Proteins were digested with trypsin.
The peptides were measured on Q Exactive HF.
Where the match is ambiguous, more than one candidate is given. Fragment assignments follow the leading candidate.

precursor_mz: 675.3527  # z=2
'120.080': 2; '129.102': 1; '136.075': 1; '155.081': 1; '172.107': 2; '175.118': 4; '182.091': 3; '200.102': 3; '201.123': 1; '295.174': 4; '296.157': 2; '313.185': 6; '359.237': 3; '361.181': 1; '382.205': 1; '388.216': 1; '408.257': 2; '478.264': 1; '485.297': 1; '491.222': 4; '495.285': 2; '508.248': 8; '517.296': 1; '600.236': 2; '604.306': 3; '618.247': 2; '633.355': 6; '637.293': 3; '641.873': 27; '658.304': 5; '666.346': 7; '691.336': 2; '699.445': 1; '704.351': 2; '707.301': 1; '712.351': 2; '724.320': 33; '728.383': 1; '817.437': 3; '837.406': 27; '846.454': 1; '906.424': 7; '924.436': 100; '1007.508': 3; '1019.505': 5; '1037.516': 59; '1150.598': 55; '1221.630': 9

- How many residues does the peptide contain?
  12 residues in total.

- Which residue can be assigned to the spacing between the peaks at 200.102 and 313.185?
  The spacing of 113.083 matches leucine or isoleucine (L/I), whose residue mass is 113.084.

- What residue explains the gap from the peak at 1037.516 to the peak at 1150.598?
  gap=113.082; residue=leucine or isoleucine (L/I); residue mass=113.084

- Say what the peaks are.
  y1 +R 175.118
y3 +GE 361.181
y4 +F 508.248
y5 +E 637.293
y6 +S 724.320
y7 +I 837.406
y8 +S 924.436
y9 +L 1037.516
y10 +L 1150.598
y11 +A 1221.630
b2 +QA 200.102
b3 +L 313.185
y4-NH3 491.222
y6-NH3 707.301
y8-H2O 906.424
y9-H2O 1019.505
b2-H2O 182.091
b3-H2O 295.174
b3-NH3 296.157
b4-H2O 408.257
b5-H2O 495.285
a2 172.107
parent-H2O²⁺ 666.346
int LS 201.123
immonium F 120.080

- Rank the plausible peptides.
  QALLSISEFGER
P(correct): 99%

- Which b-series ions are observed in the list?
  b2 and b3.